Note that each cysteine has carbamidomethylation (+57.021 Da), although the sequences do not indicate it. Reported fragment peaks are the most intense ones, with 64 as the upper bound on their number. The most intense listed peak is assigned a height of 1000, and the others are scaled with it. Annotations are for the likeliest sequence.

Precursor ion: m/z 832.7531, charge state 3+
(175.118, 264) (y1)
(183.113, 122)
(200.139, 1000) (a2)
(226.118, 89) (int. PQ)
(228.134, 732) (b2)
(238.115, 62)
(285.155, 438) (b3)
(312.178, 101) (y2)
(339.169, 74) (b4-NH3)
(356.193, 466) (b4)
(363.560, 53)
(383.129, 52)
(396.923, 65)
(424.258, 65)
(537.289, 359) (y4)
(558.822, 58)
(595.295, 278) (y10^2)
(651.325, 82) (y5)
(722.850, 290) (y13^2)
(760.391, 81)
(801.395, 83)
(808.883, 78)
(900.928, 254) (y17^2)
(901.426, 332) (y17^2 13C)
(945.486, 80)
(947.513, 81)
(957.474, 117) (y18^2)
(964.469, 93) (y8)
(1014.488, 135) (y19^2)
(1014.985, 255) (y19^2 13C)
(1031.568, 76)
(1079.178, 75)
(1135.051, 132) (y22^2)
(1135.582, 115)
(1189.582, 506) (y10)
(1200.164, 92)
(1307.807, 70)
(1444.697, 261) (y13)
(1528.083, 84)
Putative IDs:
- NIGAINLGQGNPSAPQGQQNPQHR | very strong, 99%
Molecular formula: C103H166N38O35 | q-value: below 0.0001 | From protein: Inner membrane component domain-containing protein (TRIADDRAFT_60970, B3S9N4) | Position in protein: 6-29 | Observed mass: 2495.237 Da

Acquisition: The origin of the sample is Trichoplax sp. H2. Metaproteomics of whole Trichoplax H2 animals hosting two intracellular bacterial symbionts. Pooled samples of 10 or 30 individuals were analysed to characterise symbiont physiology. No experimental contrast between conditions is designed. Recorded for this sample: material: whole animals. Digest: trypsin. Acquisition: HCD on Q Exactive.